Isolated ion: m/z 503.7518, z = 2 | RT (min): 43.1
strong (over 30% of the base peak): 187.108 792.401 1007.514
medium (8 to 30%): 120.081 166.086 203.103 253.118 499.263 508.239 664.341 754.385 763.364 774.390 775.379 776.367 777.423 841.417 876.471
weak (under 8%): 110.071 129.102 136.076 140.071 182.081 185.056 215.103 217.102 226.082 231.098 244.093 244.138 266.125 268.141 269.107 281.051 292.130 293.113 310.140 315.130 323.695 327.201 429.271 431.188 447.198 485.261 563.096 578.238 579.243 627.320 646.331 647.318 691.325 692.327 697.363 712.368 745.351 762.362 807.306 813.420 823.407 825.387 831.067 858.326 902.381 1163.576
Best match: DVQRPTGSF
ID confidence: almost certain
Molecular formula: C43H67N13O15
Share of listed intensity explained: 43%
Backbone bonds with an ion: 6 of 8
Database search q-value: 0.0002
From protein: Endoplasmic reticulum metallopeptidase 1 (ERMP1, Q7Z2K6)
Species: Homo sapiens
Ion assignments:
166.09: y1
253.12: y2
310.14: y3
508.24: y5
664.34: y6
792.40: y7
215.10: b2
499.26: b4
697.36: b6
754.39: b7
841.42: b8
292.13: y3-H2O
646.33: y6-H2O
647.32: y6-NH3
774.39: y7-H2O
775.38: y7-NH3
823.41: b8-H2O
187.11: a2
813.42: a8
120.08: imm. F
Another precursor seems to contribute: NEAIMHQY (2+, m/z 503.23): y1 182.08, b2 244.09, b3 315.13, y3 447.20, y4 578.24, y5 691.33, y6 762.36

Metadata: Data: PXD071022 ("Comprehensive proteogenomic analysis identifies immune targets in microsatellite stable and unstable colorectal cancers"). Origin (species): Homo sapiens. Sample details: material: primary tumor tissue (large intestine); clinical group: colorectal adenocarcinoma; extract: HLA class I peptides (W6/32 immunoprecipitation). There was no protease digestion in this experiment. MS used: Orbitrap Ascend.